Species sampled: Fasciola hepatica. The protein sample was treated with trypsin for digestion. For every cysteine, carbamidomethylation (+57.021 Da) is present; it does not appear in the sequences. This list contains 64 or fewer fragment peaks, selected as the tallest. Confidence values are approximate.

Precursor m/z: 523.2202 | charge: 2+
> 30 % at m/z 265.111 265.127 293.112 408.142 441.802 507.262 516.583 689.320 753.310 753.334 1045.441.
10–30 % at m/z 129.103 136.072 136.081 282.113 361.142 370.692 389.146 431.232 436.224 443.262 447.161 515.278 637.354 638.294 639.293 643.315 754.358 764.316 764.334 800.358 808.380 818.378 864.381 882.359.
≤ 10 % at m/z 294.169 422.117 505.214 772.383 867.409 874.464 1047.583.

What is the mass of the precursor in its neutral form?
The neutral mass is 1044.426 Da, from (m/z − 1.00728) × 2.

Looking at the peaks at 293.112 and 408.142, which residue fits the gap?
The two peaks differ by 115.030; this matches aspartate (D), residue mass 115.027.

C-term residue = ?
The residue is lysine (K).

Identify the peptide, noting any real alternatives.
YEDMAAAM(ox)K [0.99]

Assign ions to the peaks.
436.22 y4 | 507.26 y5 | 638.29 y6 | 753.33 y7 | 882.36 y8 | 293.11 b2 | 408.14 b3 | 129.10 y1-H2O | 443.26 y5-CH4SO | 818.38 y8-CH4SO | 1045.44 prec

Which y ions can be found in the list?
y4, y5, y6, y7 and y8.

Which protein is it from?
Tyrosine 3-monooxygenase/tryptophan 5-monooxygenase activation protein theta polypeptide (D915_008637, A0A4E0RXJ7), residues 97 to 105; it is shared, with other genes numbering 2.

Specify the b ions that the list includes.
b2 and b3.